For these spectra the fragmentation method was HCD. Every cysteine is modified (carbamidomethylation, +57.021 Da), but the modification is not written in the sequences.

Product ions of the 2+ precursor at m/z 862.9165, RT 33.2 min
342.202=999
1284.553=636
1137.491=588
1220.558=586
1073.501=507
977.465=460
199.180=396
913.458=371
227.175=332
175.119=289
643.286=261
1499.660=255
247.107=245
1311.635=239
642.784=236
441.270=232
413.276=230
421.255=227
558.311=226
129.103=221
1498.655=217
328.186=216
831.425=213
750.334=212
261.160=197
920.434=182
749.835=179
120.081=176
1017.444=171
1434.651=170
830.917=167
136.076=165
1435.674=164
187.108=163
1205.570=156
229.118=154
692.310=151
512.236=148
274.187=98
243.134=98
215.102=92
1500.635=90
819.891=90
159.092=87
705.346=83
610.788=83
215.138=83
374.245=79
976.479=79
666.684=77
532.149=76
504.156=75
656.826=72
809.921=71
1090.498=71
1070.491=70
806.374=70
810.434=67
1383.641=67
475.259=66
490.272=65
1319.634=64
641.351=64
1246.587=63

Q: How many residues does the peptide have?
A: Its length is 14 residues.

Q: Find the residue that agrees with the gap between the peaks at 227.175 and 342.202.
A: The difference is 115.027, which corresponds to aspartate (D), residue mass 115.027.

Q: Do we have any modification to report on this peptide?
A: Modified: yes (oxidation on M10).

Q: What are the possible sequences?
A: ILDVFCGSQM[Oxidation]HFVR, 0.99

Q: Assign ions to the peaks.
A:
m/z 120.08: imm. F
m/z 175.12: y1
m/z 187.11: int DV-CO
m/z 199.18: a2
m/z 215.10: int DV
m/z 227.18: b2
m/z 229.12: int LD
m/z 274.19: y2
m/z 328.19: int LDV
m/z 342.20: b3
m/z 413.28: a4
m/z 421.26: y3
m/z 441.27: b4
m/z 558.31: y4
m/z 610.79: y10-CH4SO++
m/z 641.35: y5-CH4SO
m/z 642.78: y10++
m/z 643.29: y10++ 13C
m/z 705.35: y5
m/z 749.84: y12++
m/z 750.33: y12++ 13C
m/z 806.37: y13++
m/z 830.92: precursor-CH4SO++
m/z 831.43: precursor-CH4SO++ 13C
m/z 913.46: y8-CH4SO
m/z 920.43: y7
m/z 977.47: y8
m/z 1137.49: y9
m/z 1220.56: y10-CH4SO
m/z 1284.55: y10
m/z 1319.63: y11-CH4SO
m/z 1383.64: y11
m/z 1434.65: y12-CH4SO
m/z 1498.66: y12
m/z 1499.66: y12 13C